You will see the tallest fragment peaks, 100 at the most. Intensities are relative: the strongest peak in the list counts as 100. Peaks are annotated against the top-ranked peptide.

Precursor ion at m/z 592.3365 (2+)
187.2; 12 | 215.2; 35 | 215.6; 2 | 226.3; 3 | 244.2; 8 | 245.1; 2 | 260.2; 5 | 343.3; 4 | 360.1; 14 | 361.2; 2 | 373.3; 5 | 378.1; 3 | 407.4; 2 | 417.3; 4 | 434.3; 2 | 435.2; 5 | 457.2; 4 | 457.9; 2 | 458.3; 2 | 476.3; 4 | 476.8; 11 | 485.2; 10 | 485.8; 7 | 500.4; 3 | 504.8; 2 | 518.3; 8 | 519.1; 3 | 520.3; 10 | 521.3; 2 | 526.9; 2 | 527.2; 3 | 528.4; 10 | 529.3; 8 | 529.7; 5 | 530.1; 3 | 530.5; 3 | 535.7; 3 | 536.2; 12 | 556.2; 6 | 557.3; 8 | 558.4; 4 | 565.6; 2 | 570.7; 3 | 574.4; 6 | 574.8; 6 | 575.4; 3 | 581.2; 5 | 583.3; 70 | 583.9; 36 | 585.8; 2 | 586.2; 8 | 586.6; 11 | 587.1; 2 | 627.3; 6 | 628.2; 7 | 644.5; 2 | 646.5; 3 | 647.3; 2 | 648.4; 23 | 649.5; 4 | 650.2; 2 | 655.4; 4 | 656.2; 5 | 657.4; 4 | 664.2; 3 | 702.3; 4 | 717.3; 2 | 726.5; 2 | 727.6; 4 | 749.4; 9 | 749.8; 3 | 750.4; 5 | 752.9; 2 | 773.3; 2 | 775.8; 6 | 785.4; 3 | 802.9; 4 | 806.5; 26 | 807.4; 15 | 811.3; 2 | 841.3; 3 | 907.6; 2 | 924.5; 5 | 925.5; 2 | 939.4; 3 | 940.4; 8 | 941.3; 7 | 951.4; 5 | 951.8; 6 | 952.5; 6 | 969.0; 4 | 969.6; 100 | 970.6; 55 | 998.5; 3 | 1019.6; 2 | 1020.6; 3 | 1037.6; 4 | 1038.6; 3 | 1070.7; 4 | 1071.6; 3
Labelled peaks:
a2: 187.2
b2: 215.2
y2: 260.2
b3-H2O: 360.1
y3: 373.3
b4: 435.2
y9^2: 485.2
b5-H2O: 518.3
b5-H2O isotope: 519.1
y4: 520.3
y4 isotope: 521.3
b5: 536.2
y5-NH3: 574.4
precursor-H2O^2: 583.3
y6: 648.4
y6 isotope: 649.5
y7: 749.4
y8: 806.5
y8 isotope: 807.4
b8: 811.3
b9: 924.5
b9 isotope: 925.5
y9-NH3: 952.5
y9: 969.6
y9 isotope: 970.6
b10-H2O: 1019.6
b10: 1037.6
b10 isotope: 1038.6
Leading candidate: ITYGTGAFLLK
Probability: 0.99
Elemental formula: C57H90N12O15
Precursor mass error: -5.4 ppm
Matched intensity: 58%
Taxon: Prymnesium parvum
Order not fixed by the main ion series: I1-T2, G6-A7

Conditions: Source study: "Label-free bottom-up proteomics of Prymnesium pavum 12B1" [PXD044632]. The sample was taken from Prymnesium parvum. The sample: strain: 12B1; material: lyophilized cell pellet; extract: tryptic peptides (urea/SDS lysate). The peptides result from digestion with trypsin. Tandem mass spectra were obtained on Orbitrap Fusion by means of CID fragmentation. Low-resolution MS/MS; allow 0.5 m/z on fragment masses.